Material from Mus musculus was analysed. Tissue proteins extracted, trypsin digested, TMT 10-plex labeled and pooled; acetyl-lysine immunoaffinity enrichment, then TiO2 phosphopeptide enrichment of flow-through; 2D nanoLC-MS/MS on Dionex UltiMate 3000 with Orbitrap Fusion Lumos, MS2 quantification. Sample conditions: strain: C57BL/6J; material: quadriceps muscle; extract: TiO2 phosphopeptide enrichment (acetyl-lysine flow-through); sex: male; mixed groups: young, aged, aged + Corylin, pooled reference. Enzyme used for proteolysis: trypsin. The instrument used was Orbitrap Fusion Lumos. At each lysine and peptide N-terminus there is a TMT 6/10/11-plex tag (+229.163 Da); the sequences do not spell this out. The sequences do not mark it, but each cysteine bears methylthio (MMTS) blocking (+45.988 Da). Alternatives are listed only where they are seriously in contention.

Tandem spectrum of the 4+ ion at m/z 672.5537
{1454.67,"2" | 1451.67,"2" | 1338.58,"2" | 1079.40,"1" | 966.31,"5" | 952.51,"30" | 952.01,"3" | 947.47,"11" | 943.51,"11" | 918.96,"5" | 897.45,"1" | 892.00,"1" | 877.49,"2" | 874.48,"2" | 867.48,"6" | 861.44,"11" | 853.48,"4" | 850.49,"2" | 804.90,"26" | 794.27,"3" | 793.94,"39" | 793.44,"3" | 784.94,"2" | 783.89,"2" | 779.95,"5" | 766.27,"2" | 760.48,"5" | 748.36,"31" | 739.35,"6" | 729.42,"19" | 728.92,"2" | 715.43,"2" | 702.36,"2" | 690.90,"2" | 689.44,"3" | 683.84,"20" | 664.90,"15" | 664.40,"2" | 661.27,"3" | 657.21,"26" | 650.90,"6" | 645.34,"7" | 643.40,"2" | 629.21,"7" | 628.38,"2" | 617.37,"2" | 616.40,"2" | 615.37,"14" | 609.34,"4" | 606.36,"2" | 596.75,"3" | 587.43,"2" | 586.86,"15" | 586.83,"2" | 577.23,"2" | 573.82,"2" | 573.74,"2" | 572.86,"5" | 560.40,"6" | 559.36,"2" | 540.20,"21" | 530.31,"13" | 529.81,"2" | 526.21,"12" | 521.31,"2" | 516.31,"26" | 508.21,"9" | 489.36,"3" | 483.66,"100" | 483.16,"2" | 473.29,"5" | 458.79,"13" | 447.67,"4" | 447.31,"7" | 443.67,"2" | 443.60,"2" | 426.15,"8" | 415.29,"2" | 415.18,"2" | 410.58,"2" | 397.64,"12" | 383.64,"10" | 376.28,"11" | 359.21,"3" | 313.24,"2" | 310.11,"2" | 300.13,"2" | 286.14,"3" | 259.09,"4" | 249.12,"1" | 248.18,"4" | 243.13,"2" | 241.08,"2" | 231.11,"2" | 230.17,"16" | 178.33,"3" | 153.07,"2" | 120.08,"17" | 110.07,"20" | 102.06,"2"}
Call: ECCHGDLLECADDRAELAK (high)
Modified residues: only the fixed ones | Elemental formula: C102[13C]8H181N27[15N]2O36S6 | Calculated mass: 2686.1757 Da | Precursor error: +3.7 ppm | Bonds covered: 18 of 18 | From protein: Albumin (Alb, P07724) | Residues: 268-286 | Observed mass: 2686.186 Da
Ions assigned: immonium E 102.06, immonium H 110.07, tag ion 230.17, internal LE 243.13, internal GDL 286.14, internal HGD 310.11, b(1) 359.21, y(1) 376.28, b(4)^2+ 397.64, b(5)^2+ 426.15, y(2) 447.31, y(6)^2+ 458.79, b(6)^2+ 483.66, b(2) 508.21, y(7)^2+ 516.31, b(7)^2+ 540.20, y(3) 560.40, y(8)^2+ 573.82, b(8)^2+ 596.75, y(9)^2+ 609.34, a(3) 629.21, b(3) 657.21, b(9)^2+ 661.27, y(10)^2+ 683.84, y(4) 689.44, y(11)-H2O^2+ 739.35, y(11)^2+ 748.36, y(5) 760.48, a(4) 766.27, b(4) 794.27, y(12)^2+ 804.90, y(13)^2+ 861.44, y(14)^2+ 918.96, y(15)^2+ 947.47, b(6) 966.31, b(7) 1079.40